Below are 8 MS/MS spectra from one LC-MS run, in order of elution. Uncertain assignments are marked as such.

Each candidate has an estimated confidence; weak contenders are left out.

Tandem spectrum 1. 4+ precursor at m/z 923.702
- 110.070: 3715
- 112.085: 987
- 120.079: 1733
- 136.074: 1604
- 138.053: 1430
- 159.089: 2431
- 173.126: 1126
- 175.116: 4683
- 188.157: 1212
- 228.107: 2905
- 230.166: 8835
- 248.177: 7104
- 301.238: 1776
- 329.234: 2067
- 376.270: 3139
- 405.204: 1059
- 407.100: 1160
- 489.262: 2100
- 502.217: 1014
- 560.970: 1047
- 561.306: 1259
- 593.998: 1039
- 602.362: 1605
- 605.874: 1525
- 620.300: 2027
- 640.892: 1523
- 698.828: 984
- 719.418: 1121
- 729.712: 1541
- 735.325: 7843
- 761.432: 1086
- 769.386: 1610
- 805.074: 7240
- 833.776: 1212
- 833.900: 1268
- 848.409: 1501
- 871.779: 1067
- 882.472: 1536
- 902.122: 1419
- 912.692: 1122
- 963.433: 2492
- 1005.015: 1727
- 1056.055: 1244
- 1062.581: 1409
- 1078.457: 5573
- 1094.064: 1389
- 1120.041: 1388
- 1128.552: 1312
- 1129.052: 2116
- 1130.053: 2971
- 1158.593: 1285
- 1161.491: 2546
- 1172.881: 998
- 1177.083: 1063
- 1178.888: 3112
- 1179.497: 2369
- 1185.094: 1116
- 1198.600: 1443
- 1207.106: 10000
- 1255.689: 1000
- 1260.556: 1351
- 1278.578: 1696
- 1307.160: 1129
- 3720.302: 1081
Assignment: (+229.16)-VC(+57.02)MDLN(+0.98)DTVPEYK(+229.16)ETTEESVK(+229.16)ETER as its M+1 isotope
Estimated confidence: 90%
PTMs: a TMT 6/10/11-plex tag on the N-terminus, carbamidomethylation on C2, deamidation on N6, a TMT 6/10/11-plex tag on K13 and a TMT 6/10/11-plex tag on K21 | Theoretical neutral mass: 3689.8261 Da | Matched intensity: 56%
Interpreted peaks: y1 +R (175.116); y3 +TE (405.204); y11(2+) (769.386); y12(2+) +E (833.900); y14(2+) +YK(+229.16) (1094.064); y14(3+) (729.712); y15(2+) +E (1158.593); y16(2+) +P (1207.106); y16(3+) (805.074); y18(2+) +TV (1307.160); y18(3+) (871.779); b1 +(+229.16)-V (329.234); b2 +C(+57.02) (489.262); b3 +M (620.300); b4 +D (735.325); b5 +L (848.409); b6 +N(+0.98) (963.433); b7 +D (1078.457); b8 +T (1179.497); b9 +V (1278.578); y16-NH3(2+) (1198.600); b8-H2O (1161.491); b9-H2O (1260.556); a1 (301.238); internal C(+57.02)MD (407.100); immonium R-NH3 (112.085); immonium Y (136.074); whole tag (230.166)

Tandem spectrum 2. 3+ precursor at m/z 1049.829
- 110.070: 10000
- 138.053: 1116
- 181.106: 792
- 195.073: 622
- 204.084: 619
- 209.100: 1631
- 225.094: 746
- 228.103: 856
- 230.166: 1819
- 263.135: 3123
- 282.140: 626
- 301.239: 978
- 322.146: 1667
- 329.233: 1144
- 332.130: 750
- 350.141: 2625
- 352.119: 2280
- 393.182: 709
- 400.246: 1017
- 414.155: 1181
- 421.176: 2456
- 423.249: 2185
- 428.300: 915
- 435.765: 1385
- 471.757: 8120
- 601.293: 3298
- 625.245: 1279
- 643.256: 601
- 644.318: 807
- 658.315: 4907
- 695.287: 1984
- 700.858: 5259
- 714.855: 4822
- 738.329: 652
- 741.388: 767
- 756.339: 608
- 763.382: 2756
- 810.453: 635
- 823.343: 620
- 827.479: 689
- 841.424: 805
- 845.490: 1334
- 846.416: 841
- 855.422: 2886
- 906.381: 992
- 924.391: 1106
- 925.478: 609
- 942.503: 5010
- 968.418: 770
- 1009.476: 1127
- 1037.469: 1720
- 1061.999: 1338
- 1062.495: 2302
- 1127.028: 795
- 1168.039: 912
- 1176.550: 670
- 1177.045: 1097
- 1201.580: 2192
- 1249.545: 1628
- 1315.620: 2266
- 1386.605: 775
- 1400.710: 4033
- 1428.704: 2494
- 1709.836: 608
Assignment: (+229.16)-VVGGREN(+0.98)GSDNLPPSPGSGDQTLPDHAPF
Estimated confidence: 90%
PTMs: a TMT 6/10/11-plex tag on the N-terminus and deamidation on N7 | Theoretical neutral mass: 3146.5108 Da | Matched intensity: 68%
Interpreted peaks: y2 +PF (263.135); b1 +(+229.16)-V (329.233); b2 +V (428.300); b6 (827.479); b7 +N(+0.98) (942.503); b7(2+) (471.757); b10 +GSD (1201.580); b10(2+) (601.293); b11 +N (1315.620); b11(2+) (658.315); b12 +L (1428.704); b12(2+) (714.855); b13(2+) +P (763.382); b15 +PS (1709.836); b15(2+) (855.422); b20(2+) (1061.999); b22(2+) +QT (1176.550); b6-NH3 (810.453); b7-NH3 (925.478); b15-H2O(2+) (846.416); b22-NH3(2+) (1168.039); a1 (301.239); a12 (1400.710); internal HA-CO (181.106); internal HA (209.100); internal PPS (282.140); internal PDH (350.141); internal PGSGD (414.155); internal PDHA (421.176); immonium H (110.070); whole tag (230.166); b20(2+) 13C (1062.495); b22(2+) 13C (1177.045)

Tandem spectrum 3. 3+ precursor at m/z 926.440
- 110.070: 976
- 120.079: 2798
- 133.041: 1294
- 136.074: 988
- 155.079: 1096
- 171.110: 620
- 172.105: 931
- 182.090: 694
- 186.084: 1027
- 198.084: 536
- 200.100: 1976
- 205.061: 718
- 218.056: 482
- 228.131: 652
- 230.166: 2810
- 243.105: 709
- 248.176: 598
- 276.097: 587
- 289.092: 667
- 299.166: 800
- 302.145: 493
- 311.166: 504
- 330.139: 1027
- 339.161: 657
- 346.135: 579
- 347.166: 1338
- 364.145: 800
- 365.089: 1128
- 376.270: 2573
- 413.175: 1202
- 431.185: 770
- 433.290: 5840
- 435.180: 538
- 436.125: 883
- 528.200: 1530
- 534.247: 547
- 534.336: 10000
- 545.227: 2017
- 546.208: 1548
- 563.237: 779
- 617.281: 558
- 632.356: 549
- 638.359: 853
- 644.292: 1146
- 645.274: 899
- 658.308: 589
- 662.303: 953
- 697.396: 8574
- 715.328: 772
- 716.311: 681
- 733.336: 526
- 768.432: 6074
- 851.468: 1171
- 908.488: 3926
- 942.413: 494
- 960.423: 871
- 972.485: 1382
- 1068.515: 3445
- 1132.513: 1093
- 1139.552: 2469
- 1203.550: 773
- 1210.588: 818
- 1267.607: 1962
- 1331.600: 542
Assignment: QAFTDVATGSLGQGLGAAC(+57.02)GM(+15.99)AYTGK(+229.16)
Estimated confidence: 90%
PTMs: carbamidomethylation on C19, oxidation on M21 and a TMT 6/10/11-plex tag on K26 | Theoretical neutral mass: 2776.3363 Da | Matched intensity: 88%
Interpreted peaks: y1 +K(+229.16) (376.270); y2 +G (433.290); y3 +T (534.336); y4 +Y (697.396); y5 +A (768.432); y7 +GM(+15.99) (972.485); y8 +C(+57.02) (1132.513); y9 +A (1203.550); y11 +GA (1331.600); b2 +QA (200.100); b3 +F (347.166); b5 +TD (563.237); b6 +V (662.303); b7 +A (733.336); y6-CH4SO (851.468); y7-CH4SO (908.488); y8-CH4SO (1068.515); y9-CH4SO (1139.552); y10-CH4SO (1210.588); y11-CH4SO (1267.607); b2-H2O (182.090); b3-NH3 (330.139); b4-NH3 (431.185); b5-H2O (545.227); b5-NH3 (546.208); b6-H2O (644.292); b6-NH3 (645.274); b7-H2O (715.328); b7-NH3 (716.311); b10-H2O (960.423); a2 (172.105); internal VA (171.110); internal GQ (186.084); internal GM(+15.99) (205.061); internal C(+57.02)G (218.056); internal GLG (228.131); internal GQG (243.105); internal GM(+15.99)A (276.097); internal AC(+57.02)G (289.092); internal LGQ (299.166); internal FTD-H2O (346.135); internal FTD (364.145); internal C(+57.02)GM(+15.99) (365.089); internal AFTD (435.180); internal AC(+57.02)GM(+15.99) (436.125); immonium F (120.079); immonium C(cam) (133.041); immonium Y (136.074); whole tag (230.166)

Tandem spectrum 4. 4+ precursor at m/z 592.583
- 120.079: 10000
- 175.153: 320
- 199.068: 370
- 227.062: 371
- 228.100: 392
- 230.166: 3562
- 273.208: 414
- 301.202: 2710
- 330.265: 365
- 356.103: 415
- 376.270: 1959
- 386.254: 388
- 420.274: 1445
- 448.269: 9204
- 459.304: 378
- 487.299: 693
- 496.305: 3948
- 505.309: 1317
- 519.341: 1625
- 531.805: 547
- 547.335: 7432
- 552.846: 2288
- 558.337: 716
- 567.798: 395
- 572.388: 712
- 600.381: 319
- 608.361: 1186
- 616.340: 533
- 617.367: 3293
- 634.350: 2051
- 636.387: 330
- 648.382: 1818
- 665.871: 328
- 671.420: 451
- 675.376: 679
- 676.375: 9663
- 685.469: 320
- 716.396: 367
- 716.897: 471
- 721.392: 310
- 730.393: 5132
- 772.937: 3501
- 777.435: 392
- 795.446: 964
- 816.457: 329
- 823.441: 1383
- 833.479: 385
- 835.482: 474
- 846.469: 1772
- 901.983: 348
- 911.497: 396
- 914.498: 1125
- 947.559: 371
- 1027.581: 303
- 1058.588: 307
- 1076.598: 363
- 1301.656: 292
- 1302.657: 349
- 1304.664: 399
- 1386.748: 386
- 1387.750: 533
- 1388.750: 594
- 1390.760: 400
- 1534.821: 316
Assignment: (+229.16)-AFVEFLTD(-18.01)EIK(+229.16)EEK(+229.16)
Estimated confidence: 70%
Other contenders: (+229.16)-AFVEFLT(-18.01)DEIK(+229.16)EEK(+229.16) (prob. 10%); (+229.16)-AFVEFLTDE(-18.01)IK(+229.16)EEK(+229.16) (prob. 10%)
Too few site-determining ions to place the modification firmly.
Interpreted peaks (first sequence): y1 +K(+229.16) (376.270); y2 +E (505.309); y3 +E (634.350); y4(2+) +K(+229.16) (496.305); y5(2+) +I (552.846); y6(2+) +E (617.367); y7(2+) +D(-18.01) (665.871); y8(2+) +T (716.396); y9(2+) +L (772.937); y10(2+) +F (846.469); b1 +(+229.16)-A (301.202); b2 +F (448.269); b3 +V (547.335); b4 +E (676.375); b5 +F (823.441); y2-H2O (487.299); y3-H2O (616.340); y6-H2O(2+) (608.361); y11-H2O(2+) (901.983); a1 (273.208); a2 (420.274); a3 (519.341); a4 (648.382); a5 (795.446); internal TD(-18.01) (199.068); internal D(-18.01)E (227.062); internal EIK(+229.16) (600.381); immonium F (120.079); whole tag (230.166); y8(2+) 13C (716.897)

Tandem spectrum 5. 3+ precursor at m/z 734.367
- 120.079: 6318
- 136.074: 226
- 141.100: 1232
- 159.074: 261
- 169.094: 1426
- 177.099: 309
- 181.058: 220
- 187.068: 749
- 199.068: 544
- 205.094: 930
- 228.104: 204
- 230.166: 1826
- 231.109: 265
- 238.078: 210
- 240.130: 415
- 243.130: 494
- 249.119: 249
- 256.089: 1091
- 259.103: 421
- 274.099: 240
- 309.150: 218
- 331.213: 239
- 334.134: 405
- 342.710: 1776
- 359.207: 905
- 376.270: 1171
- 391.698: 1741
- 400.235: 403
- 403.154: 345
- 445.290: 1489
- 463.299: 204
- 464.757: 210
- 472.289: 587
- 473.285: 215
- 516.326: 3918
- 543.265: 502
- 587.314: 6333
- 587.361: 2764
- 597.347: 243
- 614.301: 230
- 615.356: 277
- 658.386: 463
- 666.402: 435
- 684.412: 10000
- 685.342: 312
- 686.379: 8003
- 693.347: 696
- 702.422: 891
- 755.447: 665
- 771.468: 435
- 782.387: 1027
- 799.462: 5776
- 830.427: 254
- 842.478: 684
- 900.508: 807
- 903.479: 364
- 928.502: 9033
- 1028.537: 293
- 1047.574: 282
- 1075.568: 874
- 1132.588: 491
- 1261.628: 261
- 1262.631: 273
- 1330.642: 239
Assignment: (+229.16)-EIDVLEFGESAPAAS(+79.97)K(+229.16)
Estimated confidence: 99%
PTMs: a TMT 6/10/11-plex tag on the N-terminus, phosphorylation on S15 and a TMT 6/10/11-plex tag on K16 | Theoretical neutral mass: 2200.1070 Da | Matched intensity: 92%
Interpreted peaks: y1 +K(+229.16) (376.270); y2 +S(+79.97) (543.265); y3 +A (614.301); y4 +A (685.342); y5 +P (782.387); y5(2+) (391.698); b1 +(+229.16)-E (359.207); b2 +I (472.289); b3 +D (587.314); b4 +V (686.379); b5 +L (799.462); b6 +E (928.502); b7 +F (1075.568); b8 +G (1132.588); b9 +E (1261.628); y2-H3PO4 (445.290); y3-H3PO4 (516.326); y4-H3PO4 (587.361); y5-H3PO4 (684.412); y5-H3PO4(2+) (342.710); y6-H3PO4 (755.447); y7-H3PO4 (842.478); y9-H3PO4 (1028.537); b10-H2O (1330.642); a1 (331.213); a4 (658.386); a5 (771.468); a6 (900.508); a7 (1047.574); internal AP-CO (141.100); internal SA (159.074); internal AP (169.094); internal FG-CO (177.099); internal GE (187.068); internal FG (205.094); internal APA (240.130); internal LE (243.130); internal GES-H2O (256.089); internal GES (274.099); internal EFG (334.134); immonium F (120.079); whole tag (230.166); b9 13C (1262.631)

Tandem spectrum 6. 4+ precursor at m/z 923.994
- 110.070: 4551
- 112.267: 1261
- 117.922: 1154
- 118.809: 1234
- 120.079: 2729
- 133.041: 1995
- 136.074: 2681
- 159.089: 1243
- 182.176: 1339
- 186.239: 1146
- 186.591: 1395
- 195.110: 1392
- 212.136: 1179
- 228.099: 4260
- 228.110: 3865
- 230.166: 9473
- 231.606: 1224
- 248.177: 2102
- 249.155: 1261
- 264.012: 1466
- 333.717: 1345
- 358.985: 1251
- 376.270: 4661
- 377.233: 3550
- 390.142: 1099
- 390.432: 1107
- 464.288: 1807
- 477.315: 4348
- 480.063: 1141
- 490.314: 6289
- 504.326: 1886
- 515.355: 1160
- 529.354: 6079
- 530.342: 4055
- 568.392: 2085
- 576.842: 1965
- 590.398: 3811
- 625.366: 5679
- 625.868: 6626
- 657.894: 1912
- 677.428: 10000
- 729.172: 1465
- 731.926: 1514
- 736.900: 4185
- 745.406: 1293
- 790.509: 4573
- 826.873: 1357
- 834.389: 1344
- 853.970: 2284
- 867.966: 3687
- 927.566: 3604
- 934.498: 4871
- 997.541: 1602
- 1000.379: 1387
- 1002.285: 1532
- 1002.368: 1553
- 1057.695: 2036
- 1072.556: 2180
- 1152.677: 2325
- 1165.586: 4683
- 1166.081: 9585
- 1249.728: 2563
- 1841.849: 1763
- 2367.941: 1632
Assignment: (+229.16)-FIPLK(+229.16)PC(+57.02)FYQDFEADIPPQHLSLTK(+229.16) as its M+1 isotope
Estimated confidence: 99%
PTMs: a TMT 6/10/11-plex tag on the N-terminus, a TMT 6/10/11-plex tag on K5, carbamidomethylation on C7 and a TMT 6/10/11-plex tag on K25 | Theoretical neutral mass: 3691.0092 Da | Matched intensity: 65%
Interpreted peaks: y1 +K(+229.16) (376.270); y2 +T (477.315); y3 +L (590.398); y4 +S (677.428); y5 +L (790.509); y6 +H (927.566); y6(2+) (464.288); y8 +PQ (1152.677); y8(2+) (576.842); y9 +P (1249.728); y9(2+) (625.366); b1 +(+229.16)-F (377.233); b2 +I (490.314); b5 +PLK(+229.16) (1057.695); b5(2+) (529.354); b7(2+) +PC(+57.02) (657.894); b11(2+) (934.498); b13(2+) +FE (1072.556); b15(2+) +AD (1165.586); internal PP (195.110); internal PLK(+229.16) (568.392); immonium H (110.070); immonium F (120.079); immonium C(cam) (133.041); immonium Y (136.074); whole tag (230.166); y9(2+) 13C (625.868); b15(2+) 13C (1166.081)

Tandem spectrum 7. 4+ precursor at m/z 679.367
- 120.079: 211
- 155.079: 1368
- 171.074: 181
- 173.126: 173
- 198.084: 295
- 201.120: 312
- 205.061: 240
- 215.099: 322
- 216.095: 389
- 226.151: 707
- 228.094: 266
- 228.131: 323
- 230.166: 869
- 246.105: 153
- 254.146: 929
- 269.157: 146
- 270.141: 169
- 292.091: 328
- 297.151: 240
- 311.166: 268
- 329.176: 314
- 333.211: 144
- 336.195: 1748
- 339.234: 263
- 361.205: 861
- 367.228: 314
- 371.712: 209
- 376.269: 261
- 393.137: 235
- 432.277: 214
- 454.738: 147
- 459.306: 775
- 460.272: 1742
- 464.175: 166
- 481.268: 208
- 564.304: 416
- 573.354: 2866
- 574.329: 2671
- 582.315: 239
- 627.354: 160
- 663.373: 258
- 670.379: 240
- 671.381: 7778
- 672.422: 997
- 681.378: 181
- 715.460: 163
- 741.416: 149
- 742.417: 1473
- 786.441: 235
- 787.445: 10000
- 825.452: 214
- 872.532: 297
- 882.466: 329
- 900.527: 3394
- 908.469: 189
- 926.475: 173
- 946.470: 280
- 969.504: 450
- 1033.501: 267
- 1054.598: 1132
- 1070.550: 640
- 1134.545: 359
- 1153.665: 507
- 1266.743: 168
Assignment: (+229.16)-MVLVDLPGVINTVTSGM(+15.99)APDT(-18.01)K(+229.16)
Estimated confidence: 85%
Other contenders: none of these (prob. 15%)
PTMs: a TMT 6/10/11-plex tag on the N-terminus, oxidation on M17, dehydration on T21 and a TMT 6/10/11-plex tag on K22 | Theoretical neutral mass: 2713.4800 Da | Matched intensity: 91%
Interpreted peaks: y1 +K(+229.16) (376.269); y2 +T(-18.01) (459.306); y3 +D (574.329); y4 +P (671.381); y4(2+) (336.195); y5 +A (742.417); y5(2+) (371.712); y7 +GM(+15.99) (946.470); y8 +S (1033.501); y9 +T (1134.545); b1 +(+229.16)-M (361.205); b2 +V (460.272); b3 +L (573.354); b4 +V (672.422); b5 +D (787.445); b6 +L (900.527); b8 +PG (1054.598); b9 +V (1153.665); b10 +I (1266.743); y6-CH4SO (825.452); y8-CH4SO (969.504); y9-CH4SO (1070.550); a1 (333.211); a2 (432.277); a6 (872.532); internal PG (155.079); internal TV-CO (173.126); internal NT-H2O (198.084); internal TV (201.120); internal GM(+15.99) (205.061); internal VD (215.099); internal NT (216.095); internal TSG-H2O (228.094); internal IN (228.131); internal TSG (246.105); internal PGV (254.146); internal SGM(+15.99) (292.091); internal INT-H2O (311.166); internal INT (329.176); internal LPGV (367.228); internal TSGM(+15.99) (393.137); internal PGVIN (481.268); internal PGVINT (582.315); whole tag (230.166)

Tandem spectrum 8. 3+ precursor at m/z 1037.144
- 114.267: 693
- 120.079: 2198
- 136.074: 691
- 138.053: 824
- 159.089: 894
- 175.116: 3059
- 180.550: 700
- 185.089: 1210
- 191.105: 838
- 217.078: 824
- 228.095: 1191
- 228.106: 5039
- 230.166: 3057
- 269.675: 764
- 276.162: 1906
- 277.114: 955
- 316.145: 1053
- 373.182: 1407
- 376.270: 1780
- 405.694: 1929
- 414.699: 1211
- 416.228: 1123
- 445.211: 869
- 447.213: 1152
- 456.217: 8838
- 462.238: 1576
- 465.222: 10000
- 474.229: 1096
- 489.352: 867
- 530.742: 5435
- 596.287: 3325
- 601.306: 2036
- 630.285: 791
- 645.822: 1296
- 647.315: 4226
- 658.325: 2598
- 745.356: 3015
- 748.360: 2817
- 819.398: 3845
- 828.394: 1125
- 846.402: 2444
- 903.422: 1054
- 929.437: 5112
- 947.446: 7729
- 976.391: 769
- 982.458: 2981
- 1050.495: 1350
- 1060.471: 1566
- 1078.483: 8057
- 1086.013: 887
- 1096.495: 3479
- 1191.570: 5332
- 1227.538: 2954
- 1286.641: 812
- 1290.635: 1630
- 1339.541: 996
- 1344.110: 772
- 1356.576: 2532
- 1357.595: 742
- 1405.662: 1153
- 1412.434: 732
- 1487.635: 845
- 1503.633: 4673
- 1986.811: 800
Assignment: (+229.16)-ADGQGSTTMLVDTVFEMNYATGQWTR as its M+1 isotope
Estimated confidence: 99%
PTMs: a TMT 6/10/11-plex tag on the N-terminus | Theoretical neutral mass: 3107.4531 Da | Matched intensity: 61%
Interpreted peaks: y1 +R (175.116); y2 +T (276.162); y3 +W (462.238); y5 +GQ (647.315); y6 +T (748.360); y7 +A (819.398); y8 +Y (982.458); y9 +N (1096.495); y10 +M (1227.538); y11 +E (1356.576); y12 +F (1503.633); b2 +(+229.16)-AD (416.228); b4 +GQ (601.306); b5 +G (658.325); b6 +S (745.356); b7 +T (846.402); b8 +T (947.446); b9 +M (1078.483); b10 +L (1191.570); b11 +V (1290.635); b12 +D (1405.662); y3-NH3 (445.211); y5-NH3 (630.285); y11-NH3 (1339.541); b7-H2O (828.394); b8-H2O (929.437); b9-H2O (1060.471); a9 (1050.495); internal DT (217.078); internal FE (277.114); internal VDT (316.145); immonium F (120.079); immonium Y (136.074); immonium W (159.089); whole tag (230.166)

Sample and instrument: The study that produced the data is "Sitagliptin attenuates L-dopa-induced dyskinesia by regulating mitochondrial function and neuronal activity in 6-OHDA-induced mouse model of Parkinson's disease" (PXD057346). Material from Mus musculus was analysed. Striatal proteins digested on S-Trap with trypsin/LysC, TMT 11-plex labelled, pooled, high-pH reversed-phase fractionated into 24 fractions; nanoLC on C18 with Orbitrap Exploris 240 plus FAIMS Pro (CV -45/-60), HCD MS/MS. Experimental condition: run type: fraction series; material: striatum; mixed conditions: vehicle + L-dopa and sitagliptin + L-dopa; fraction: fraction 03. Protease used: trypsin. Fragmentation was carried out by HCD, with Orbitrap Exploris 240 as the instrument.